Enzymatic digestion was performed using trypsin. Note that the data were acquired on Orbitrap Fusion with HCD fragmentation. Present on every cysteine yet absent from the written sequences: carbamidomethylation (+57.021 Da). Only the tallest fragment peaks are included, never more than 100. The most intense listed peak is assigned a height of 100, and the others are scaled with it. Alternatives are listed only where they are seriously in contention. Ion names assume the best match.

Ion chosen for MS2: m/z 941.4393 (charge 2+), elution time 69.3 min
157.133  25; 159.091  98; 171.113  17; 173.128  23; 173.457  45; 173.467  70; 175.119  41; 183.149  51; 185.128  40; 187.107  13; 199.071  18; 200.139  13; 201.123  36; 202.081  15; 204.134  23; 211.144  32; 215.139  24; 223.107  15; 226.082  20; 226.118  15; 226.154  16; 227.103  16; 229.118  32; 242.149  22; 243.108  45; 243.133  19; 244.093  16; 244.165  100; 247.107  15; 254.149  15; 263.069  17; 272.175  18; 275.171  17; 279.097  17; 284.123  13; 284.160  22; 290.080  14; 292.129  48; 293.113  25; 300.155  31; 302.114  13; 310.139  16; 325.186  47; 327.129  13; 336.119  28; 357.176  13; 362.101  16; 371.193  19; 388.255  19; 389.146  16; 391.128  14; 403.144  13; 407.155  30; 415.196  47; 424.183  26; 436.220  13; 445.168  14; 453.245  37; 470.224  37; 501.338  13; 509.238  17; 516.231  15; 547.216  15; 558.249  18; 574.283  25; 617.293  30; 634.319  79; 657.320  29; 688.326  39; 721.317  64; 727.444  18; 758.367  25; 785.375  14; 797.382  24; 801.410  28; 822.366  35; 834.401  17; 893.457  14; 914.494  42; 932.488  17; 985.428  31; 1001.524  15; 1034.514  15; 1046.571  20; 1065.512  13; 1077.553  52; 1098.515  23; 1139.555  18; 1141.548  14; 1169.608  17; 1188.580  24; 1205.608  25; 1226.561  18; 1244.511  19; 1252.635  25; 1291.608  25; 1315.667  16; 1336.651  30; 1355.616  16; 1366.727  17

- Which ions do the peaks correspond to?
  157.133 = a2 | 185.128 = b2 | 226.154 = y2-H2O | 244.165 = y2 | 300.155 = b3 | 470.224 = y4-NH3 | 574.283 = y5 | 688.326 = y6 | 801.410 = y7 | 914.494 = y8 | 1077.553 = y9 | 1188.580 = y10-NH3 | 1205.608 = y10 | 1336.651 = y11

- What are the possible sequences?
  {"LADDMMQYLINSQDPK": "99%"}